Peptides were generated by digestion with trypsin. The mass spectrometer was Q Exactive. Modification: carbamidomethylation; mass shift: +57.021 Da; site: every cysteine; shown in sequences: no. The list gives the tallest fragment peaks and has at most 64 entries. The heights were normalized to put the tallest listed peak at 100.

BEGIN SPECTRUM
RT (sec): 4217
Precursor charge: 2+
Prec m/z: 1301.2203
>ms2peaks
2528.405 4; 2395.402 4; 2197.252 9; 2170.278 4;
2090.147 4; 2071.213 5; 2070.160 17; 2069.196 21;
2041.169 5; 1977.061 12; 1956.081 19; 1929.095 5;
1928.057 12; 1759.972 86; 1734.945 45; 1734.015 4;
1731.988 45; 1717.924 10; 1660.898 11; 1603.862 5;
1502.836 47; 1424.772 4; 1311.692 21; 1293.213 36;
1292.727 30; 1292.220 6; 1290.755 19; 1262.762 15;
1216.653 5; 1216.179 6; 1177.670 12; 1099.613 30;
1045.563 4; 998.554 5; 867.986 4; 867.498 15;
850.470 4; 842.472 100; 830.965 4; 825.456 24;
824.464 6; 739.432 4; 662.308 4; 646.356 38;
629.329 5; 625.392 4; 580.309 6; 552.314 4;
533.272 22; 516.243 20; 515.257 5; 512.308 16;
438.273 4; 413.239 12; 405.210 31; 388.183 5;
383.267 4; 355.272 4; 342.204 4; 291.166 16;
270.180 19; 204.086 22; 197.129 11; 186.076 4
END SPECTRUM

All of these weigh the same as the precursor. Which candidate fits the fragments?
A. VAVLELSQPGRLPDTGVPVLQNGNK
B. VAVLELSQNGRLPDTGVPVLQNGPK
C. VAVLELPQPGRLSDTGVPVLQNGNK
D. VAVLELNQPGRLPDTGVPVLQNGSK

The answer is VAVLELNQPGRLPDTGVPVLQNGSK, option D.

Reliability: almost certain, 99%
Peak assignments:
842.47  y8+
1759.97  b17+
1502.84  b14+
1731.99  a17+
1734.95  y17+
646.36  y6+
405.21  y4+
1292.73  precursor-NH3++
1099.61  y11+
825.46  y8-NH3+
533.27  y5+
1311.69  y13+
2069.20  b20+
516.24  y5-NH3+
1290.76  b12+
1956.08  b19+
270.18  b3+
512.31  b5+
291.17  y3+
867.50  b8+
1262.76  a12+
1177.67  b11+
1977.06  y19+
413.24  internal AVLE
197.13  internal VP
1660.90  b16+
1717.92  y17-NH3+
2197.25  b21+
1292.22  precursor-H2O++
1216.18  y23++
824.46  y8-H2O+
629.33  y6-NH3+
515.26  y5-H2O+
388.18  y4-NH3+
1603.86  b15+
998.55  y10+
2090.15  y20+
552.31  internal PVLQN
1045.56  y20++
867.99  y17++
355.27  a4+
739.43  b7+
850.47  b8-NH3+
625.39  b6+
342.20  internal VLE
383.27  b4+
830.97  b16++
438.27  internal PVLQ
1424.77  y14+